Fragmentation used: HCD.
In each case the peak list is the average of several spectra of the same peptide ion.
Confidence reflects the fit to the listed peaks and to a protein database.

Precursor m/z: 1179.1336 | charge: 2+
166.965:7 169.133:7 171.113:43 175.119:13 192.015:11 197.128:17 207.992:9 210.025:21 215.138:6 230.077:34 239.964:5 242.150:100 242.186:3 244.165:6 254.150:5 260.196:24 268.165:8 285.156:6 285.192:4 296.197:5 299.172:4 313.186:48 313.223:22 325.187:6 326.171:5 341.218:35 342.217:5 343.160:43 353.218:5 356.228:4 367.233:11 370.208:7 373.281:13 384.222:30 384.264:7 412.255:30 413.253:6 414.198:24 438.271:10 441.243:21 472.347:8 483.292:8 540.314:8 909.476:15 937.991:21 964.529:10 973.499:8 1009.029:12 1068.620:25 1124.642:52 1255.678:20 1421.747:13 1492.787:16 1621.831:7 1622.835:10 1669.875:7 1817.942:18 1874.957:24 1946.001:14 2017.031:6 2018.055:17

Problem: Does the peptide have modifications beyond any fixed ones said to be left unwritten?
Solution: No, nothing to report.

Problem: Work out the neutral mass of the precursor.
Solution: (m/z − 1.00728) × 2 = 2356.253 Da.

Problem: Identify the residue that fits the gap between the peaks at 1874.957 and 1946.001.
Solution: A gap of 71.044 fits alanine (A), residue mass 71.037.

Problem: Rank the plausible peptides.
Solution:
1. AVAVAAGPVEAAEEKTEFDVILK: 99%

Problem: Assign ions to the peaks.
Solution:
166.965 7 n/a
169.133 7 PV-CO internal
171.113 43 b2
175.119 13 n/a
192.015 11 n/a
197.128 17 PV internal
207.992 9 n/a
210.025 21 n/a
215.138 6 n/a
230.077 34 n/a
239.964 5 n/a
242.150 100 b3
242.186 3 y2-H2O
244.165 6 n/a
254.150 5 GPV internal
260.196 24 y2
268.165 8 n/a
285.156 6 n/a
285.192 4 n/a
296.197 5 n/a
299.172 4 VAAG internal
313.186 48 AVAA internal
313.223 22 a4
325.187 6 AGPV internal
326.171 5 PVE internal
341.218 35 b4
342.217 5 b4 isotope
343.160 43 n/a
353.218 5 n/a
356.228 4 n/a
367.233 11 n/a
370.208 7 n/a
373.281 13 y3
384.222 30 n/a
384.264 7 a5
412.255 30 b5
413.253 6 b5 isotope
414.198 24 n/a
438.271 10 n/a
441.243 21 n/a
472.347 8 y4
483.292 8 b6
540.314 8 b7
909.476 15 y16 2+
937.991 21 y17 2+
964.529 10 y8
973.499 8 y18 2+
1009.029 12 y19 2+
1068.620 25 n/a
1124.642 52 n/a
1255.678 20 n/a
1421.747 13 y12
1492.787 16 y13
1621.831 7 y14
1622.835 10 y14 isotope
1669.875 7 n/a
1817.942 18 y16
1874.957 24 y17
1946.001 14 y18
2017.031 6 y19
2018.055 17 n/a